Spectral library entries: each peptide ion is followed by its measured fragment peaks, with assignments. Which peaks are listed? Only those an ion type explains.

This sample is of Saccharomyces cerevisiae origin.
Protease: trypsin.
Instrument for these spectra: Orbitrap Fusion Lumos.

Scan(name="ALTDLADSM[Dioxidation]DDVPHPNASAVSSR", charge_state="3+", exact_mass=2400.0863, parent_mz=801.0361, mass_to_charge=np.array([157.134, 175.119, 185.129, 201.123, 207.124, 215.139, 217.082, 229.119, 235.119, 268.166, 286.176, 300.156, 312.156, 330.166, 349.184, 383.193, 401.204, 481.124, 486.292, 496.277, 513.260, 514.287, 561.787, 567.314, 585.325, 606.322, 611.321, 668.835, 677.358, 700.351, 726.348, 739.663, 795.034, 807.864, 842.870, 851.379, 888.454, 899.888, 900.384, 908.893, 935.406, 944.411, 991.945, 1000.954, 1025.513, 1049.961, 1058.467, 1099.987, 1108.991, 1122.566, 1221.634]), abundance=np.array([27, 4, 20, 6, 3, 3, 8, 3, 10, 2, 8, 5, 4, 12, 4, 12, 23, 7, 7, 5, 6, 14, 25, 6, 6, 5, 18, 7, 3, 2, 7, 5, 10, 13, 3, 42, 66, 4, 6, 76, 7, 100, 3, 27, 7, 2, 26, 4, 32, 61, 3]), assignment=["a(2)", "y(1)", "b(2)", "internal DL-CO", "internal PH-CO", "internal LT", "internal TD", "internal DL", "internal PH", "b(3)-H2O", "b(3)", "internal DLA", "internal DVP", "internal LTD", "y(3)", "b(4)-H2O", "b(4)", "internal DSM[Dioxidation]D", "a(5)", "b(5)-H2O", "y(10)²⁺", "b(5)", "y(11)²⁺", "b(6)-H2O", "b(6)", "y(6)", "y(12)²⁺", "y(13)²⁺", "y(7)", "b(7)", "y(14)²⁺", "y(21)³⁺", "p-H2O³⁺", "y(15)²⁺", "y(16)-NH3²⁺", "y(16)²⁺", "y(9)", "y(17)-H2O²⁺", "y(17)-NH3²⁺", "y(17)²⁺", "y(18)-H2O²⁺", "y(18)²⁺", "y(19)-H2O²⁺", "y(19)²⁺", "y(10)", "y(20)-NH3²⁺", "y(20)²⁺", "y(21)-H2O²⁺", "y(21)²⁺", "y(11)", "y(12)"])
ID confidence: fairly confident, 90%

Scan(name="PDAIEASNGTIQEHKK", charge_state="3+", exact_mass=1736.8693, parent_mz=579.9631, mass_to_charge=np.array([157.134, 185.092, 185.128, 213.087, 266.161, 275.208, 284.124, 300.155, 314.171, 326.183, 369.214, 391.729, 397.208, 412.267, 442.254, 470.764, 498.256, 526.251, 527.784, 541.309, 571.301, 573.961, 574.294, 597.287, 606.821, 652.343, 662.337, 669.369, 671.342, 719.373, 727.884, 754.891, 763.402, 782.453, 811.911, 812.405, 820.916, 883.499, 922.509, 938.423, 940.521, 1054.562, 1141.594, 1212.634, 1341.673]), abundance=np.array([21, 35, 18, 92, 17, 22, 93, 12, 12, 10, 32, 14, 26, 37, 11, 14, 9, 31, 15, 28, 25, 16, 25, 21, 61, 12, 49, 57, 100, 11, 65, 24, 59, 50, 10, 30, 93, 24, 12, 14, 39, 25, 24, 27, 19]), assignment=["internal AI-CO", "a(2)", "internal AI", "b(2)", "internal HK", "y(2)", "b(3)", "internal DAI", "internal AIE", "y(5)-H2O²⁺", "a(4)", "y(6)²⁺", "b(4)", "y(3)", "y(7)²⁺", "y(8)²⁺", "a(5)", "b(5)", "y(9)²⁺", "y(4)", "y(10)²⁺", "p-H2O³⁺", "p-NH3³⁺", "b(6)", "y(11)²⁺", "y(5)-NH3", "y(12)-H2O²⁺", "y(5)", "y(12)²⁺", "y(13)-NH3²⁺", "y(13)²⁺", "y(14)-NH3²⁺", "y(14)²⁺", "y(6)", "y(15)-H2O²⁺", "y(15)-NH3²⁺", "y(15)²⁺", "y(7)", "y(8)-H2O", "b(10)-H2O", "y(8)", "y(9)", "y(10)", "y(11)", "y(12)"])
ID confidence: confident, 99%